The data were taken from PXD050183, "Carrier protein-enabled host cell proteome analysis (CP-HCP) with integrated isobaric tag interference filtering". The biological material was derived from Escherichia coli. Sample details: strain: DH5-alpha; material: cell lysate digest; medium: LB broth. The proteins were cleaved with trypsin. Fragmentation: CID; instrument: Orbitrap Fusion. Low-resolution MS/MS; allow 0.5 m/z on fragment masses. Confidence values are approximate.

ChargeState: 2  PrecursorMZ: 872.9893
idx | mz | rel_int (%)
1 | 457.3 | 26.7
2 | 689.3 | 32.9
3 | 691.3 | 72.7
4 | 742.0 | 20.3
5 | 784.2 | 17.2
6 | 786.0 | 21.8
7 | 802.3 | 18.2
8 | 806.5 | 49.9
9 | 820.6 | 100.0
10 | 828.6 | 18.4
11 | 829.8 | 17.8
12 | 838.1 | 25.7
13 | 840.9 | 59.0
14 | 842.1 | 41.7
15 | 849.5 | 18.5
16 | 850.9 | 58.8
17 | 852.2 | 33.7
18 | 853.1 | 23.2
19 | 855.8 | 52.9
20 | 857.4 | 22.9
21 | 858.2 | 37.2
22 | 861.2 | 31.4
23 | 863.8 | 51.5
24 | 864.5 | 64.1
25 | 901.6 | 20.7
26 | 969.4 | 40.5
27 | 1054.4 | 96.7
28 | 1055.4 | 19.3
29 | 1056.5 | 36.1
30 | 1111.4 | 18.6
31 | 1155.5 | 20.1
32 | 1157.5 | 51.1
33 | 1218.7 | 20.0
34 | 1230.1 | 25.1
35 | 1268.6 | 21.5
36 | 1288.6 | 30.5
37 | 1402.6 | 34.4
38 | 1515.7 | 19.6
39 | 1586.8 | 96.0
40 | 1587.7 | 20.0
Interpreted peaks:
691.3: y4
806.5: y5 +D
969.4: y6 +Y
1056.5: y7 +S
1157.5: y8 +T
1288.6: y9 +M
457.3: b2 +(tmt)-NL
689.3: b4 +MT
1054.4: b7 +SYD
1155.5: b8 +T
1268.6: b9 +L
863.8: precursor-H2O++
1055.4: b7 M+1
Rank 1: (tmt)-NLMTSYDTLTK(tmt)
Chance of being right: 0.99
Modifications: a TMT 6/10/11-plex tag on the N-terminus and a TMT 6/10/11-plex tag on K11; Molecular formula: C71[13C]8H131N15[15N]2O24S; Calculated monoisotopic mass: 1743.9483 Da; Error: +9.0 ppm; Intensity explained: 37%; Bond coverage: 8 of 10; Source protein: Probable hydrolase YcaC (ycaC, P21367); Position in protein: 196-206; Species: Escherichia coli